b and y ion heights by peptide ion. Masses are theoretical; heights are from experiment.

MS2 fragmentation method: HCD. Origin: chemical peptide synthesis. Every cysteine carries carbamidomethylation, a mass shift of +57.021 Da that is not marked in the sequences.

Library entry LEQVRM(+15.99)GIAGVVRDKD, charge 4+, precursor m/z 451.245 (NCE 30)
134.045/27.0% (y1),243.134/56.0% (b2),262.140/13.0% (y2),316.672/8.0% (y5++),366.206/13.0% (y6++),
371.193/8.0% (b3),377.167/2.0% (y3),394.717/39.0% (y7++),415.713/8.0% (b7++),430.235/66.0% (y8++),
444.907/17.0% (y12+++),470.261/6.0% (b4),472.255/7.0% (b8++),477.929/31.0% (y13+++),486.777/5.0% (y9++),
515.288/47.0% (y10++),520.616/81.0% (y14+++),533.268/14.0% (y4),536.284/35.0% (b10++),563.630/72.0% (y15+++),
588.806/3.0% (y11++),632.336/59.0% (y5),666.856/12.0% (y12++),716.390/21.0% (y13++),731.405/21.0% (y6),
788.426/100.0% (y7),830.419/14.0% (b7),859.463/94.0% (y8)

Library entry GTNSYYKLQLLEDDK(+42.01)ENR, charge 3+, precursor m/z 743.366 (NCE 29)
159.076/13.0% (b2),175.119/12.0% (y1),273.119/3.0% (b3),289.162/13.0% (y2),360.151/5.0% (b4),
409.686/4.0% (y6++),418.204/12.0% (y3),584.803/5.0% (b10++),588.310/26.0% (y4),703.337/24.0% (y5),
771.910/15.0% (y12++),818.364/69.0% (y6),853.441/24.0% (y13++),927.457/11.0% (b8),934.973/15.0% (y14++),
947.406/100.0% (y7),978.489/5.0% (y15++),1027.489/5.0% (b17++),1035.510/12.0% (y16++),1055.516/21.0% (b9),
1060.491/45.0% (y8),1168.600/14.0% (b10),1173.575/23.0% (y9),1301.633/10.0% (y10),1414.717/10.0% (y11)

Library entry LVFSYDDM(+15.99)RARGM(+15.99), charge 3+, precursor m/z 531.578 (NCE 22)
166.053/2.0% (y1),213.160/19.0% (b2),360.228/1.0% (b3),377.178/2.0% (y6++),573.737/4.0% (y9++),
617.253/13.0% (y10++),690.787/100.0% (y11++),740.321/6.0% (y12++)

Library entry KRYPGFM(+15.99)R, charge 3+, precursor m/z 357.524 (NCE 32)
175.119/100.0% (y1),235.115/7.7% (y3++),285.203/34.6% (b2),301.674/7.7% (b5++),312.152/26.9% (y5++),
322.154/57.7% (y2),448.267/26.9% (b3),469.223/42.3% (y3),471.734/26.9% (y7++),526.244/73.1% (y4),
602.341/26.9% (b5),623.297/15.4% (y5),749.409/3.8% (b6)

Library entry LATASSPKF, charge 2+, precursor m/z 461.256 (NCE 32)
166.086/21.0% (y1),185.128/58.0% (b2),286.176/16.0% (b3),294.181/14.0% (y2),391.234/91.0% (y3),
478.266/17.0% (y4),565.298/46.0% (y5),636.335/33.0% (y6),737.383/100.0% (y7),808.420/43.0% (y8)

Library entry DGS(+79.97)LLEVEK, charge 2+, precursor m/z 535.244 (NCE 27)
147.113/19.0% (y1),173.056/9.0% (b2),276.155/16.0% (y2),340.054/8.0% (b3),375.224/21.0% (y3),
504.266/50.0% (y4),566.222/2.0% (b5),617.350/100.0% (y5),730.435/22.0% (y6),897.433/11.0% (y7)

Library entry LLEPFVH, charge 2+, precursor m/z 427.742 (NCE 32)
156.077/100.0% (y1),227.175/37.0% (b2),250.137/7.0% (y4++),255.145/45.0% (y2),356.218/2.0% (b3),
402.214/15.0% (y3),453.271/2.0% (b4),499.266/58.0% (y4),628.309/8.0% (y5),741.393/6.0% (y6)

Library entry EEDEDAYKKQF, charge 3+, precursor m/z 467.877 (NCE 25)
166.086/3.0% (y1),259.092/1.0% (b2),275.671/1.0% (y4++),294.145/1.0% (y2),357.203/4.0% (y5++),
392.721/11.0% (y6++),422.240/3.0% (y3),450.235/21.0% (y7++),514.756/20.0% (y8++),550.335/3.0% (y4),
572.269/100.0% (y9++),618.773/5.0% (b10++),636.791/7.0% (y10++),713.398/2.0% (y5),784.435/1.0% (y6),
899.462/2.0% (y7)

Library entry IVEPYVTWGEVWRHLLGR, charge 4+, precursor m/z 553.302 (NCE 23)
213.160/47.3% (b2),342.202/10.8% (b3),470.258/8.1% (y11+++),503.941/10.8% (y12+++),518.812/1.4% (y8++),
536.963/1.4% (y13+++),583.333/4.1% (y9++),591.318/5.4% (y14+++),602.318/4.1% (b5),611.844/31.1% (y10++),
623.669/100.0% (y15+++),666.683/33.8% (y16+++),699.706/8.1% (y17+++),701.387/5.4% (b6),704.883/27.0% (y11++),
755.407/37.8% (y12++),802.435/2.7% (b7),804.942/13.5% (y13++),886.473/5.4% (y14++),935.000/9.5% (y15++)

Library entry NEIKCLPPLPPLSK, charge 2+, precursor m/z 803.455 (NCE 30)
147.113/2.0% (y1),234.145/4.0% (y2),424.766/1.0% (y8++),444.282/6.0% (y4),485.272/12.0% (b4),
541.334/63.0% (y5),645.302/2.0% (b5),654.419/1.0% (y6),746.434/2.0% (y13++),751.471/8.0% (y7),
758.387/8.0% (b6),848.524/100.0% (y8),961.608/9.0% (y9),1065.576/10.0% (b9),1121.639/16.0% (y10)